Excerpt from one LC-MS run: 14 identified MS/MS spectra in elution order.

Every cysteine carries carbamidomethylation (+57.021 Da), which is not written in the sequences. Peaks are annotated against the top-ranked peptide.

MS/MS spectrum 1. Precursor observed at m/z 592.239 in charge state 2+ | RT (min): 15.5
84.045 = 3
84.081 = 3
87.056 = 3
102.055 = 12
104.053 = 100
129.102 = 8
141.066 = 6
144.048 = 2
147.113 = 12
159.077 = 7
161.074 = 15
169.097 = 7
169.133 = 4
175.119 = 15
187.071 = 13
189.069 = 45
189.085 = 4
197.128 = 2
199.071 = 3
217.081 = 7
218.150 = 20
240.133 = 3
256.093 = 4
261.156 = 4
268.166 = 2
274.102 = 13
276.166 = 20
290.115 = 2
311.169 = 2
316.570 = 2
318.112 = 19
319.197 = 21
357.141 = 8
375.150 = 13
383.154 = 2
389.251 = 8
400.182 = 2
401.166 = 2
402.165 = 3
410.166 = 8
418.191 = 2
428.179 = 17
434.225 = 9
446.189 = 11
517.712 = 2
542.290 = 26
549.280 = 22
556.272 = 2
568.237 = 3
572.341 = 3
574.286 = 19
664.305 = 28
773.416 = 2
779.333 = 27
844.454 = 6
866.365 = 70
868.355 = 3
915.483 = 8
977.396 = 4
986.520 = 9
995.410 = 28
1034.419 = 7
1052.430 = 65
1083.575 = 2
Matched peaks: 175.119 [y1 +R]; 276.166 [y2 +T]; 389.251 [y3 +I]; 549.280 [y4 +C]; 664.305 [y5 +D]; 779.333 [y6 +D]; 866.365 [y7 +S]; 995.410 [y8 +E]; 1052.430 [y9 +G]; 189.069 [b2 +MG]; 318.112 [b3 +E]; 977.396 [y8-H2O]; 1034.419 [y9-H2O]; 517.712 [y9-H2O++]; 161.074 [a2]; 290.115 [a3]; 159.077 [GE-CO internal]; 187.071 [GE internal]; 189.085 [ES-CO internal]; 199.071 [ES-H2O internal]; 217.081 [ES internal]; 256.093 [GES-H2O internal]; 274.102 [GES internal]; 84.045 [E-H2O immonium]; 102.055 [E immonium]; 104.053 [M immonium]
Candidate: MGESDDCITR [99%]
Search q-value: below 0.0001
Likely also present: VPAAANSPTINK/2 at m/z 591.83, with 147.113 [y1]; 197.128 [b2]; 261.156 [y2]; 268.166 [b3]; 572.341 [y5]; 773.416 [y7]; 844.454 [y8]; 915.483 [y9]; 986.520 [y10]; 1083.575 [y11]

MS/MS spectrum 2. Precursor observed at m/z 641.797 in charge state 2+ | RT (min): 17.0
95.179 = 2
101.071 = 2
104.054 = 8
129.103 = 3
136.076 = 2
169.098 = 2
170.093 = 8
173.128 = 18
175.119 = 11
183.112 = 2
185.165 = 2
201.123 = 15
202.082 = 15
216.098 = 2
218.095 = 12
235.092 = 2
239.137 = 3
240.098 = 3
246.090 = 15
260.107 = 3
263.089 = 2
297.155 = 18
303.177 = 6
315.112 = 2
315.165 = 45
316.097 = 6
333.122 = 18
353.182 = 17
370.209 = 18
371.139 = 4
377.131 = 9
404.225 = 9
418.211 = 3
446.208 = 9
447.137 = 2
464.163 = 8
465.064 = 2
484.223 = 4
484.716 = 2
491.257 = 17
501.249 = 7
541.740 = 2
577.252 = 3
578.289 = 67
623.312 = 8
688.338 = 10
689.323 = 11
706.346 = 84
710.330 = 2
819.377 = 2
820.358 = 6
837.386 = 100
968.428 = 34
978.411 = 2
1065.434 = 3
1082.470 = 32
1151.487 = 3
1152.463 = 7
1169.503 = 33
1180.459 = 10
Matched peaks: 175.119 [y1 +R]; 303.177 [y2 +Q]; 404.225 [y3 +T]; 491.257 [y4 +S]; 578.289 [y5 +S]; 706.346 [y6 +Q]; 837.386 [y7 +M]; 968.428 [y8 +M]; 484.716 [y8++]; 1082.470 [y9 +N]; 541.740 [y9++]; 1169.503 [y10 +S]; 201.123 [b2 +IS]; 315.165 [b3 +N]; 446.208 [b4 +M]; 577.252 [b5 +M]; 688.338 [y6-H2O]; 689.323 [y6-NH3]; 819.377 [y7-H2O]; 820.358 [y7-NH3]; 1151.487 [y10-H2O]; 183.112 [b2-H2O]; 297.155 [b3-H2O]; 173.128 [a2]; 418.211 [a4]; 202.082 [SN internal]; 216.098 [QS internal]; 218.095 [NM-CO internal]; 235.092 [MM-CO internal]; 246.090 [NM internal]; 260.107 [MQ internal]; 263.089 [MM internal]; 315.112 [SNM-H2O internal]; 333.122 [SNM internal]; 377.131 [NMM internal]; 464.163 [SNMM internal]; 101.071 [Q immonium]; 104.054 [M immonium]
Candidate: ISNMMQSSTQR [99%]
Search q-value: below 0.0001

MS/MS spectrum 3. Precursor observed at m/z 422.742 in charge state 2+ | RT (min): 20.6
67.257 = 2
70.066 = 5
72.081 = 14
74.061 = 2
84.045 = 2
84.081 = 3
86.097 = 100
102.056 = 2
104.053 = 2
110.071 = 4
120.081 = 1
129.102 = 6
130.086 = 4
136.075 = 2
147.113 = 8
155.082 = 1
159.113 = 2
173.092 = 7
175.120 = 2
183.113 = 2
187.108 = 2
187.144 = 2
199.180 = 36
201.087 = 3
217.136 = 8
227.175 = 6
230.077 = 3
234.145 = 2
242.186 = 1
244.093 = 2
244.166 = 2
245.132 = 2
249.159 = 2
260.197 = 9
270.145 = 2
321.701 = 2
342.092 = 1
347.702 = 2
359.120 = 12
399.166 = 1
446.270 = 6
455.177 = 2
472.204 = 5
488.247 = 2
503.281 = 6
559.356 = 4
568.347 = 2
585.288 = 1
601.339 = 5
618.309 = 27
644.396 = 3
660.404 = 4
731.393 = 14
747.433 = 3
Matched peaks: 147.113 [y1 +K]; 260.197 [y2 +I]; 503.281 [y4 +NE]; 618.309 [y5 +D]; 731.393 [y6 +L]; 227.175 [b2 +LL]; 585.288 [b5 +DNE]; 129.102 [y1-H2O]; 130.086 [y1-NH3]; 242.186 [y2-H2O]; 199.180 [a2]; 230.077 [DN internal]; 244.093 [NE internal]; 359.120 [DNE internal]; 472.204 [LDNE internal]; 84.045 [E-H2O immonium]; 84.081 [K-NH3 immonium]; 86.097 [L/I immonium]; 102.056 [E immonium]
Candidate: LLDNEIK [99%]
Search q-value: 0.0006

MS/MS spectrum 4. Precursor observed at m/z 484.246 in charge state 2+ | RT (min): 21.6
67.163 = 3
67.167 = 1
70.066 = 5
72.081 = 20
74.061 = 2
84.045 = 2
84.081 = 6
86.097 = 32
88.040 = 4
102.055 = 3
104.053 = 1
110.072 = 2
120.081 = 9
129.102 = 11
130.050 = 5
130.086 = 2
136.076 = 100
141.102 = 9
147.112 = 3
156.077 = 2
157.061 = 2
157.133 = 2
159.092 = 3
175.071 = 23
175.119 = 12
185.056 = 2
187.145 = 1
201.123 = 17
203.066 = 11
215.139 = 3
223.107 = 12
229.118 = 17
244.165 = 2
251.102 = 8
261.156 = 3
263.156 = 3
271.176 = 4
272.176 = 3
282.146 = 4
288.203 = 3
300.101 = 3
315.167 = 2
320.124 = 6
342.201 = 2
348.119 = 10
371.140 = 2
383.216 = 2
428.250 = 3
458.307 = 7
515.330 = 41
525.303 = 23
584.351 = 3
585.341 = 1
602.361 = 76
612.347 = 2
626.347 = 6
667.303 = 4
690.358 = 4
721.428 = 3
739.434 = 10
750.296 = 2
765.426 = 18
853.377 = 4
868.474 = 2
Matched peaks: 175.119 [y1 +R]; 288.203 [y2 +I]; 458.307 [y4 +GI]; 515.330 [y5 +G]; 602.361 [y6 +S]; 765.426 [y7 +Y]; 383.216 [y7++]; 203.066 [b2 +DS]; 271.176 [y2-NH3]; 584.351 [y6-H2O]; 585.341 [y6-NH3]; 185.056 [b2-H2O]; 348.119 [b3-H2O]; 88.040 [a1]; 175.071 [a2]; 223.107 [SY-CO internal]; 251.102 [SY internal]; 315.167 [SGGI internal]; 86.097 [L/I immonium]; 136.076 [Y immonium]
Candidate: DSYSGGIIR [99%]
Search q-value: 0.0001
Likely also present: VELTPPSPK/2 at m/z 484.28, with 147.112 [y1]; 229.118 [b2]; 244.165 [y2]; 342.201 [b3]; 428.250 [y4]; 525.303 [y5]; 626.347 [y6]; 739.434 [y7]; 868.474 [y8]

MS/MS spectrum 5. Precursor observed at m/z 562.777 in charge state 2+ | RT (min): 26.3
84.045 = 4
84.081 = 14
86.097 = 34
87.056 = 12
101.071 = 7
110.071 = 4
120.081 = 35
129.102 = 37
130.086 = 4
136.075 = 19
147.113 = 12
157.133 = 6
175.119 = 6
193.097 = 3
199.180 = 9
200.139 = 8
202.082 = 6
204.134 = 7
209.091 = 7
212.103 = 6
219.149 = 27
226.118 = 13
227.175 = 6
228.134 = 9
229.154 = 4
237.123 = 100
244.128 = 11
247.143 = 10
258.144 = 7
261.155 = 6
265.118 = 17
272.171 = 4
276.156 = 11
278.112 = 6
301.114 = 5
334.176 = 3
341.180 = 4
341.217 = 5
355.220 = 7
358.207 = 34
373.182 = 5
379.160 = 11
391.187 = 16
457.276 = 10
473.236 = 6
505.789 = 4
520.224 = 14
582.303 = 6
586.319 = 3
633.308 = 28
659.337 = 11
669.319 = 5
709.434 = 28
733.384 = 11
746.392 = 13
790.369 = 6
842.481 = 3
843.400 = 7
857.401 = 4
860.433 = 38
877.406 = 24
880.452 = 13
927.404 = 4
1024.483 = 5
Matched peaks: 147.113 [y1 +K]; 276.156 [y2 +E]; 520.224 [y4 +ED]; 633.308 [y5 +L]; 746.392 [y6 +I]; 860.433 [y7 +N]; 265.118 [b2 +TY]; 379.160 [b3 +N]; 129.102 [y1-H2O]; 130.086 [y1-NH3]; 258.144 [y2-H2O]; 843.400 [y7-NH3]; 237.123 [a2]; 199.180 [IL-CO internal]; 200.139 [NI-CO internal]; 227.175 [IL internal]; 228.134 [NI internal]; 278.112 [YN internal]; 341.217 [NIL internal]; 84.045 [E-H2O immonium]; 84.081 [K-NH3 immonium]; 86.097 [L/I immonium]; 87.056 [N immonium]; 136.075 [Y immonium]
Candidate: TYNILEDEK [99%]
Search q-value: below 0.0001

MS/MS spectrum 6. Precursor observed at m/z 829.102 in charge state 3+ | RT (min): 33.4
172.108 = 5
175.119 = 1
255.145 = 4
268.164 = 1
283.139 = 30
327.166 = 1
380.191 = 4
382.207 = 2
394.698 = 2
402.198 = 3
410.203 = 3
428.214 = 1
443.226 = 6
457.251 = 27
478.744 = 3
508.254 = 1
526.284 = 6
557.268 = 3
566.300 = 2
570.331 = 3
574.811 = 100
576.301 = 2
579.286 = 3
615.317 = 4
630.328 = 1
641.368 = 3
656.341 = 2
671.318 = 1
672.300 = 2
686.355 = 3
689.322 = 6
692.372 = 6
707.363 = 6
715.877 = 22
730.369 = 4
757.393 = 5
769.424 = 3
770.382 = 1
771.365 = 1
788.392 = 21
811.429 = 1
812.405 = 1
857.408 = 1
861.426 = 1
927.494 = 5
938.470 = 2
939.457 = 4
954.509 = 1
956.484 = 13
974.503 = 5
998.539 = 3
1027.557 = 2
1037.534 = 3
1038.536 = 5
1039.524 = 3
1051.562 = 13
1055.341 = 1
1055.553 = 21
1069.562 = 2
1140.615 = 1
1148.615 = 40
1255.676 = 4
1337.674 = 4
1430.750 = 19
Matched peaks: 175.119 [y1 +R]; 457.251 [y4 +PAN]; 570.331 [y5 +L]; 641.368 [y6 +A]; 769.424 [y7 +Q]; 954.509 [y9 +GQ]; 1051.562 [y10 +P]; 526.284 [y10++]; 1148.615 [y11 +P]; 574.811 [y11++]; 1430.750 [y14 +PGQ]; 715.877 [y14++]; 788.392 [b8]; 956.484 [b10 +PA]; 1055.553 [b11 +V]; 1337.674 [b14 +PGQ]; 566.300 [y11-NH3++]; 630.328 [y12-NH3++]; 707.363 [y14-NH3++]; 656.341 [b7-H2O]; 770.382 [b8-H2O]; 771.365 [b8-NH3]; 938.470 [b10-H2O]; 939.457 [b10-NH3]; 1037.534 [b11-H2O]; 1027.557 [a11]; 268.164 [PAV internal]; 283.139 [NPA internal]; 327.166 [PSAA internal]; 380.191 [PGQP internal]; 382.207 [NPAV internal]; 428.214 [PSAAT internal]; 579.286 [PPGQQA internal]
Candidate: VPSAATFNPAVPGQPPGQQALPANR [90%]
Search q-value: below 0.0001

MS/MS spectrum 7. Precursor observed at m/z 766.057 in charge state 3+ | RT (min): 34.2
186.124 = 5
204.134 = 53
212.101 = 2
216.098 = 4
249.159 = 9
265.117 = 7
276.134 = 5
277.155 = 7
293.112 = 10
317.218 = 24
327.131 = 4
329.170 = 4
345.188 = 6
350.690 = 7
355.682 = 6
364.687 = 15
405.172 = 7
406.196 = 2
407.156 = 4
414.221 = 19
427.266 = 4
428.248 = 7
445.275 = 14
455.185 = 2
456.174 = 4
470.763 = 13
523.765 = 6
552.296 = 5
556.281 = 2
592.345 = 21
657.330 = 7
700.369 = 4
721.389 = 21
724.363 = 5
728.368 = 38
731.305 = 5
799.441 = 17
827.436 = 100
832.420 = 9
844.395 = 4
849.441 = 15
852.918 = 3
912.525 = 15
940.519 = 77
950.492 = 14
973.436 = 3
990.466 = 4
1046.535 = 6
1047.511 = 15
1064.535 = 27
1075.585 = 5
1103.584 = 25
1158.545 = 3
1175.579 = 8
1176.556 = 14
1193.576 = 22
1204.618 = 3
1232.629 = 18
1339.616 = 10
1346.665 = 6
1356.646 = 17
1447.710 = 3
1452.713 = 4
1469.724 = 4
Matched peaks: 204.134 [y2 +GK]; 317.218 [y3 +I]; 445.275 [y4 +Q]; 592.345 [y5 +F]; 721.389 [y6 +E]; 849.441 [y7 +Q]; 950.492 [y8 +T]; 1064.535 [y9 +N]; 1193.576 [y10 +E]; 1356.646 [y11 +Y]; 1469.724 [y12 +L]; 345.188 [b3 +TSR]; 556.281 [b5 +PN]; 657.330 [b6 +T]; 329.170 [b6++]; 728.368 [b7 +A]; 364.687 [b7++]; 827.436 [b8 +V]; 414.221 [b8++]; 940.519 [b9 +L]; 470.763 [b9++]; 1103.584 [b10 +Y]; 552.296 [b10++]; 1232.629 [b11 +E]; 1346.665 [b12 +N]; 1447.710 [b13 +T]; 724.363 [b13++]; 852.918 [b15++ +QE]; 990.466 [b17++ +FQ]; 186.124 [y2-H2O]; 427.266 [y4-H2O]; 428.248 [y4-NH3]; 832.420 [y7-NH3]; 1046.535 [y9-H2O]; 1047.511 [y9-NH3]; 523.765 [y9-H2O++]; 1175.579 [y10-H2O]; 1176.556 [y10-NH3]; 1339.616 [y11-NH3]; 1452.713 [y12-NH3]; 355.682 [b7-H2O++]; 844.395 [b15-NH3++]; 700.369 [a7]; 799.441 [a8]; 912.525 [a9]; 1075.585 [a10]; 212.101 [PN internal]; 216.098 [NT internal]; 249.159 [LY-CO internal]; 265.117 [YE-CO internal]; 276.134 [FQ internal]; 277.155 [LY internal]; 293.112 [YE internal]; 406.196 [LYE internal]; 407.156 [YEN internal]
Candidate: TSRPNTAVLYENTQEFQIGK [99%]
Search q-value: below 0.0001

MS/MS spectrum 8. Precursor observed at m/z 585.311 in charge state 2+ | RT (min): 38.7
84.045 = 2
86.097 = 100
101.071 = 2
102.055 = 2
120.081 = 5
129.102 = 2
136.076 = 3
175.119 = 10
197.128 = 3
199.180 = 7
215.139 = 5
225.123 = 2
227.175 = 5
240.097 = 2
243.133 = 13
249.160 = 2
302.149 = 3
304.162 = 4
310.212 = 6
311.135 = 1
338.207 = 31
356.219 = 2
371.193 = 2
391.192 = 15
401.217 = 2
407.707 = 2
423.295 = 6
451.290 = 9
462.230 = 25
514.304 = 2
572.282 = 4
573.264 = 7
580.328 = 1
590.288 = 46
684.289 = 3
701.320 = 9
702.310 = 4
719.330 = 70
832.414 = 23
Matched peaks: 175.119 [y1 +R]; 304.162 [y2 +E]; 391.192 [y3 +S]; 462.230 [y4 +A]; 590.288 [y5 +Q]; 719.330 [y6 +E]; 832.414 [y7 +L]; 225.123 [b2 +[Gln->pyro-Glu]-QL]; 338.207 [b3 +L]; 451.290 [b4 +L]; 580.328 [b5 +E]; 572.282 [y5-H2O]; 573.264 [y5-NH3]; 701.320 [y6-H2O]; 702.310 [y6-NH3]; 407.707 [y7-H2O++]; 84.045 [a1]; 197.128 [a2]; 310.212 [a3]; 423.295 [a4]; 199.180 [LL-CO internal]; 215.139 [LE-CO internal]; 227.175 [LL internal]; 243.133 [LE internal]; 356.219 [LLE internal]; 371.193 [LEQ internal]; 86.097 [L/I immonium]; 101.071 [Q immonium]; 102.055 [E immonium]
Candidate: [Gln->pyro-Glu]-QLLLEQASER [99%]
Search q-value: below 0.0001

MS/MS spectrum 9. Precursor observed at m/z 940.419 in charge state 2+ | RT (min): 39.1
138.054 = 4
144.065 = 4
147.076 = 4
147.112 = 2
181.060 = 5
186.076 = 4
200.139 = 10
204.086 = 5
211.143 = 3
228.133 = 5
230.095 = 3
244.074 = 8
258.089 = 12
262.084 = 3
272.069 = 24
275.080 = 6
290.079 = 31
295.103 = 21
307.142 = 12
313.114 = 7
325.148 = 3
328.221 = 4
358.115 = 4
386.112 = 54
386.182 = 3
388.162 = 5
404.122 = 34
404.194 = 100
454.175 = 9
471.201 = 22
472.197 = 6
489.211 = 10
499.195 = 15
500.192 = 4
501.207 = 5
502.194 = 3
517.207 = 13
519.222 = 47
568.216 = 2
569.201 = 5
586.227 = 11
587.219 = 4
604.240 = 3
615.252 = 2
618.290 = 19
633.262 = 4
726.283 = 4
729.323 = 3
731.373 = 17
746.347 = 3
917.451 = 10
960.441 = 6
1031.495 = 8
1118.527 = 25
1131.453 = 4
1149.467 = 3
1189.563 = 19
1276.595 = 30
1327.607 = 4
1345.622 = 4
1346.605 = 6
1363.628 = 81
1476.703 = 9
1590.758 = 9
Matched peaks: 147.112 [y1 +K]; 307.142 [y2 +C]; 404.194 [y3 +P]; 519.222 [y4 +D]; 618.290 [y5 +V]; 731.373 [y6 +L]; 917.451 [y7 +W]; 1031.495 [y8 +N]; 1118.527 [y9 +S]; 1189.563 [y10 +A]; 1276.595 [y11 +S]; 1363.628 [y12 +S]; 1476.703 [y13 +I]; 1590.758 [y14 +N]; 290.079 [b2 +EC]; 404.122 [b3 +N]; 517.207 [b4 +I]; 604.240 [b5 +S]; 1149.467 [b10]; 386.182 [y3-H2O]; 501.207 [y4-H2O]; 502.194 [y4-NH3]; 1345.622 [y12-H2O]; 1346.605 [y12-NH3]; 272.069 [b2-H2O]; 386.112 [b3-H2O]; 499.195 [b4-H2O]; 586.227 [b5-H2O]; 1131.453 [b10-H2O]; 262.084 [a2]; 489.211 [a4]; 200.139 [NI-CO internal]; 228.133 [NI internal]; 230.095 [PC-CO internal]; 258.089 [PC internal]; 275.080 [CN internal]; 388.162 [CNI internal]
Candidate: ECNISSASNWLVDPCK [99%]
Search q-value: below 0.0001

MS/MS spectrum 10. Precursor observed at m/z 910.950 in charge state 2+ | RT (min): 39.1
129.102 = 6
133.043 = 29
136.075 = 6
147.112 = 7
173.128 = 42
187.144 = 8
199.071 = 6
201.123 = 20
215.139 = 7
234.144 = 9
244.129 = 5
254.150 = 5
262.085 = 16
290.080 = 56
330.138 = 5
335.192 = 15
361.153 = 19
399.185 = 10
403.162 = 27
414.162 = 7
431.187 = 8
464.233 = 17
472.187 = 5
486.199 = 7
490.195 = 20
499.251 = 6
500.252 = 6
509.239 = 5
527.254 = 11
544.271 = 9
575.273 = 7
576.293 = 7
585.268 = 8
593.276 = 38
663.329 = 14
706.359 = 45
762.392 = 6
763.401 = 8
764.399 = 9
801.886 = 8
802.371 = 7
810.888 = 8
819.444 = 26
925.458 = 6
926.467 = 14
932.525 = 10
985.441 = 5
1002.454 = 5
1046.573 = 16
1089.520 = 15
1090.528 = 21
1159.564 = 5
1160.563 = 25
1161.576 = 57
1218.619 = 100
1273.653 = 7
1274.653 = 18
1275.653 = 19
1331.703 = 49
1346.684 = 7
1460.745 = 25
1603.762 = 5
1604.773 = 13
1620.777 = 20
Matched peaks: 147.112 [y1 +K]; 234.144 [y2 +S]; 335.192 [y3 +T]; 464.233 [y4 +E]; 593.276 [y5 +E]; 706.359 [y6 +I]; 819.444 [y7 +I]; 932.525 [y8 +L]; 1046.573 [y9 +N]; 1218.619 [y11 +GD]; 1331.703 [y12 +L]; 1460.745 [y13 +E]; 1620.777 [y14 +C]; 810.888 [y14++]; 201.123 [b2 +TV]; 361.153 [b3 +C]; 490.195 [b4 +E]; 1002.454 [b9]; 129.102 [y1-H2O]; 801.886 [y14-H2O++]; 802.371 [y14-NH3++]; 472.187 [b4-H2O]; 585.268 [b5-H2O]; 173.128 [a2]; 262.085 [CE-CO internal]; 290.080 [CE internal]; 403.162 [CEL internal]; 133.043 [C(cam) immonium]
Candidate: TVCELGDNLIIEETSK [99%]
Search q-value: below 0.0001

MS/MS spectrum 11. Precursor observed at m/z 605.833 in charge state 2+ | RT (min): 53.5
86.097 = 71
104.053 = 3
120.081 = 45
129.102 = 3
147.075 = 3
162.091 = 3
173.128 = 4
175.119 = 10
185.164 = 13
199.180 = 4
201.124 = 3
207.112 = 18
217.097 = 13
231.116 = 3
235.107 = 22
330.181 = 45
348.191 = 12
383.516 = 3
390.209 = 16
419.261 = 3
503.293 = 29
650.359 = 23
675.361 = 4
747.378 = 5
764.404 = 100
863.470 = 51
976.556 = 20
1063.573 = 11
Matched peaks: 175.119 [y1 +R]; 390.209 [y3 +TN]; 503.293 [y4 +L]; 650.359 [y5 +F]; 764.404 [y6 +N]; 863.470 [y7 +V]; 976.556 [y8 +L]; 235.107 [b2 +FS]; 348.191 [b3 +L]; 747.378 [y6-NH3]; 217.097 [b2-H2O]; 330.181 [b3-H2O]; 207.112 [a2]; 173.128 [SL-CO internal]; 201.124 [SL internal]; 86.097 [L/I immonium]; 120.081 [F immonium]
Candidate: FSLVNFLTNR [99%]
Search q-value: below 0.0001

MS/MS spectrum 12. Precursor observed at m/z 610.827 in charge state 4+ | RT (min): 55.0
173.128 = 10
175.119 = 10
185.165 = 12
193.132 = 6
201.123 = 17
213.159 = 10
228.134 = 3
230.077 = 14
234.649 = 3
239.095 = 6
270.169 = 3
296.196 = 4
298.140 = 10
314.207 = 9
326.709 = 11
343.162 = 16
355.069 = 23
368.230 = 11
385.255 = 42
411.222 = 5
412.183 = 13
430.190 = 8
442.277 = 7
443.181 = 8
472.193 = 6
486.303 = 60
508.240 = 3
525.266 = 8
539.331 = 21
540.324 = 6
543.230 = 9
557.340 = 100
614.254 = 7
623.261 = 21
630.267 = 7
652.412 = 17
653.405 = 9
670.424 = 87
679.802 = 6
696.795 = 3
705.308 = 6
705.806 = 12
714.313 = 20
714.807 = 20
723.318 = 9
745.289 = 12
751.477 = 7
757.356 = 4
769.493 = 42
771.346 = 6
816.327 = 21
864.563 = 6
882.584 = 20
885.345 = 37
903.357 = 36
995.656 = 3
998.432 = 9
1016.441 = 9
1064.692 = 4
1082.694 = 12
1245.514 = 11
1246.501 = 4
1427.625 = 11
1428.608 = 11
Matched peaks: 175.119 [y1 +R]; 385.255 [y3 +PI]; 193.132 [y3++]; 486.303 [y4 +T]; 557.340 [y5 +A]; 670.424 [y6 +L]; 769.493 [y7 +V]; 882.584 [y8 +L]; 995.656 [y9 +I]; 1082.694 [y10 +S]; 472.193 [b4]; 543.230 [b5 +A]; 630.267 [b6 +S]; 745.289 [b7 +D]; 816.327 [b8 +A]; 903.357 [b9 +S]; 1016.441 [b10 +L]; 1245.514 [b12 +ND]; 623.261 [b12++]; 679.802 [b13++ +I]; 723.318 [b14++ +S]; 368.230 [y3-NH3]; 234.649 [y4-H2O++]; 539.331 [y5-H2O]; 270.169 [y5-H2O++]; 652.412 [y6-H2O]; 326.709 [y6-H2O++]; 751.477 [y7-H2O]; 864.563 [y8-H2O]; 885.345 [b9-H2O]; 443.181 [b9-H2O++]; 998.432 [b10-H2O]; 614.254 [b12-H2O++]; 1427.625 [b14-H2O]; 1428.608 [b14-NH3]; 714.313 [b14-H2O++]; 714.807 [b14-NH3++]; 771.346 [b15-NH3++]; 173.128 [SL-CO internal]; 185.165 [LV-CO internal]; 201.123 [SL internal]; 213.159 [LV internal]; 228.134 [LN internal]; 230.077 [ND internal]; 296.196 [ISI-H2O internal]; 314.207 [ISI internal]; 343.162 [LND internal]; 430.190 [SLND internal]
Candidate: GYNHASDASLNDISILVLATPIR [99%]
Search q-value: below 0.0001

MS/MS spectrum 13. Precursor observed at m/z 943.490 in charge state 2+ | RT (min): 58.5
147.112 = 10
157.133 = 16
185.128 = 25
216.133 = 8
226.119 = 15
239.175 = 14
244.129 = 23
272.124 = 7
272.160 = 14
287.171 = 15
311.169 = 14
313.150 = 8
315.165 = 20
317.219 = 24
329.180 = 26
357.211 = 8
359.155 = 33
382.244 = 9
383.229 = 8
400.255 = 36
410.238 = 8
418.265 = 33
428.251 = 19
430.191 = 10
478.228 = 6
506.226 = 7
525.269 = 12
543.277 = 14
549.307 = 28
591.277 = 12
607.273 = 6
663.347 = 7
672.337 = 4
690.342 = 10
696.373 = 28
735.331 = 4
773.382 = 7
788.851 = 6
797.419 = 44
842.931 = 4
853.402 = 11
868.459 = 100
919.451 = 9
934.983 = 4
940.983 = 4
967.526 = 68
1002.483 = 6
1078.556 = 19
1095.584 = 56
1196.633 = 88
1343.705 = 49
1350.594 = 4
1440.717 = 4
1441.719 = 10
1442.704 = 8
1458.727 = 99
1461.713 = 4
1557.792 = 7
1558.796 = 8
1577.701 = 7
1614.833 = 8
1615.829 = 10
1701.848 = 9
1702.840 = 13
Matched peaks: 147.112 [y1 +K]; 317.219 [y3 +GL]; 418.265 [y4 +T]; 549.307 [y5 +M]; 696.373 [y6 +F]; 797.419 [y7 +T]; 868.459 [y8 +A]; 967.526 [y9 +V]; 1095.584 [y10 +Q]; 1196.633 [y11 +T]; 1343.705 [y12 +F]; 1458.727 [y13 +D]; 1557.792 [y14 +V]; 1701.848 [y16 +SG]; 185.128 [b2 +LA]; 272.160 [b3 +S]; 329.180 [b4 +G]; 428.251 [b5 +V]; 543.277 [b6 +D]; 690.342 [b7 +F]; 919.451 [b9 +TQ]; 400.255 [y4-H2O]; 1078.556 [y10-NH3]; 663.347 [y12-H2O++]; 1440.717 [y13-H2O]; 311.169 [b4-H2O]; 410.238 [b5-H2O]; 525.269 [b6-H2O]; 672.337 [b7-H2O]; 773.382 [b8-H2O]; 157.133 [a2]; 934.983 [precursor-NH3++]; 226.119 [SGV-H2O internal]; 244.129 [SGV internal]; 272.124 [GVD internal]; 315.165 [ASGV internal]; 359.155 [SGVD internal]; 1558.796 [y14 13C]; 1702.840 [y16 13C]
Candidate: LASGVDFTQVATFMTGLK [99%]
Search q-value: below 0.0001

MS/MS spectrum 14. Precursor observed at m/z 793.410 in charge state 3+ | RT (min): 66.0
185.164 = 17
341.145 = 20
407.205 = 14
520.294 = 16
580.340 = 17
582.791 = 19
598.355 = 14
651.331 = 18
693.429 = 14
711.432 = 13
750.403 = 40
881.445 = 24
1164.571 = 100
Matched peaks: 407.205 [y3 +TMR]; 520.294 [y4 +L]; 651.331 [y5 +M]; 750.403 [y6 +V]; 881.445 [y7 +M]; 1164.571 [y9 +PW]; 582.791 [y9++]; 598.355 [b7]; 711.432 [b8 +L]; 580.340 [b7-H2O]; 693.429 [b8-H2O]; 185.164 [a2]; 341.145 [PNE internal]
Candidate: IVGGTVALPNEYPWMVMLTMR [90%]
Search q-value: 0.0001

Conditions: Material from Nezara viridula was analysed. Recorded for this sample: material: salivary glands; sex and stage: mature female; extract: soluble protein extract, trypsin digest. The peptides come from proteins digested with trypsin. For these measurements the instrument was Q Exactive Plus.